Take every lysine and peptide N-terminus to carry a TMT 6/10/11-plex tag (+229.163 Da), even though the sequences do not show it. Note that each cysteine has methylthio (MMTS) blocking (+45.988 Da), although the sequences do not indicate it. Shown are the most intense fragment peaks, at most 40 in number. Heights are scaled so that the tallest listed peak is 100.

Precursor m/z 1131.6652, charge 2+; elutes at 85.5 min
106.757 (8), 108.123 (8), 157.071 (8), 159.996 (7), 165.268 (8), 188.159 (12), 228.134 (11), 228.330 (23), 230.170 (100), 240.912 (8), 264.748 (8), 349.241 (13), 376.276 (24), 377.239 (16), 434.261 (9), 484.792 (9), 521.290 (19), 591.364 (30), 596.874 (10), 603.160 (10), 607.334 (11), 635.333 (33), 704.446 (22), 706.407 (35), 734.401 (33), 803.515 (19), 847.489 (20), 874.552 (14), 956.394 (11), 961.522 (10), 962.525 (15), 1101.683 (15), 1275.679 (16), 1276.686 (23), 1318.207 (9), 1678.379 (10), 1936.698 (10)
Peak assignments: [(376.28, "y1 +K"), (591.36, "y3 +SQ"), (704.45, "y4 +L"), (803.52, "y5 +V"), (874.55, "y6 +A"), (1101.68, "y8 +NI"), (377.24, "b1 +F"), (434.26, "b2 +G"), (521.29, "b3 +S"), (635.33, "b4 +N"), (734.40, "b5 +V"), (847.49, "b6 +L"), (961.52, "b7 +N"), (1275.68, "b10 +SIN"), (349.24, "a1"), (607.33, "a4"), (706.41, "a5"), (228.13, "internal LN"), (230.17, "tag ion"), (1276.69, "b10 isotope")]
Sequences that fit:
1. FGSNVLNSINIAVLSQK [almost certain]
Mods: only the fixed ones; Monoisotopic mass: 2261.3149 Da; Precursor error: +0.4 ppm; Cleavages seen: 14 of 16; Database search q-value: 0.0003; Residues the ladder does not order: S8-I9, S15-Q16

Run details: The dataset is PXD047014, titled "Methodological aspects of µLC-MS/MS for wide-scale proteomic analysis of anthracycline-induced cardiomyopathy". The sample comes from Oryctolagus cuniculus. Conditions of this sample: strain: New Zealand White; material: left ventricular myocardium; tmt channels: daunorubicin-treated and saline control, 3 animals each. Peptides were produced with trypsin as the protease. Fragment spectra were generated by HCD and measured on Q Exactive.